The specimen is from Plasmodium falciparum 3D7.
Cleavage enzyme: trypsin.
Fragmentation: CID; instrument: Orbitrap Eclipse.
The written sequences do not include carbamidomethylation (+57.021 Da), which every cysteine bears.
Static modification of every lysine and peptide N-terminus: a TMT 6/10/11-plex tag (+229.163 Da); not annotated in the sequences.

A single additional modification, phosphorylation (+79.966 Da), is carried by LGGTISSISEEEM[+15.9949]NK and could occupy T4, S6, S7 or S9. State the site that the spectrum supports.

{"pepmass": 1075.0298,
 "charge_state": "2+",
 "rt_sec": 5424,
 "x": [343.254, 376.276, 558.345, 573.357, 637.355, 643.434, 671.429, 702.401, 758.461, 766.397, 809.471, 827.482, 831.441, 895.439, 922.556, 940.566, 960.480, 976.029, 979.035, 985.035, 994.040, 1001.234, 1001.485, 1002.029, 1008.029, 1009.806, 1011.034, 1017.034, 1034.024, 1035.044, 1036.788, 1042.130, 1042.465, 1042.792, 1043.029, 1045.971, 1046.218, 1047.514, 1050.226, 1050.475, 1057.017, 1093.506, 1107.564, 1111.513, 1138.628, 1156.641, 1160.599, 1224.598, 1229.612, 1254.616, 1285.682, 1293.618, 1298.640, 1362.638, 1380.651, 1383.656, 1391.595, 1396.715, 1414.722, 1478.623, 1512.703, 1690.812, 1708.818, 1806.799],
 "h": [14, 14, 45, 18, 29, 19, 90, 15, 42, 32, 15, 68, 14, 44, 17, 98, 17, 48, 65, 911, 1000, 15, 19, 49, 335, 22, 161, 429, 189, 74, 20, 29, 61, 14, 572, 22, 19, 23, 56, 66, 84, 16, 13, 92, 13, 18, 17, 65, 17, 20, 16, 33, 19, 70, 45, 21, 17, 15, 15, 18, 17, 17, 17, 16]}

Modification site S7, peptide LGGTISS[+79.9663]ISEEEM[+15.9949]NK. The fragment evidence, b6 at 758.461 and y9 at 1391.595, agrees with S7 but not with S6. Take y7 at 1111.513 and y8 at 1224.598: this evidence fits S7 and not S9. For b4 at 558.345, b5 at 671.429 and b6 at 758.461, S7 gives a match and placement on T4 gives none.

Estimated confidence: 99%
Peak annotations: 1043.029 p-CH4SO^2+; 940.566 b8-H3PO4; 1111.513 y7; 671.429 b5; 827.482 b7-H3PO4; 1224.598 y8; 558.345 b4; 1380.651 y10-H3PO4; 895.439 y5; 758.461 b6; 1293.618 y9-H3PO4; 766.397 y4; 637.355 y3; 1047.514 y7-CH4SO; 1383.656 b11; 1254.616 b10; 643.434 a5; 1478.623 y10; 1156.641 b10-H3PO4; 573.357 y3-CH4SO; 1160.599 y8-CH4SO; 1512.703 b12; 1391.595 y9; 960.480 y6-CH4SO; 1708.818 y14-H3PO4; 1093.506 y7-H2O; 1285.682 b11-H3PO4; 1806.799 y14; 1414.722 b12-H3PO4; 702.401 y4-CH4SO; 831.441 y5-CH4SO; 376.276 y1; 343.254 b1; 1107.564 b9-H2O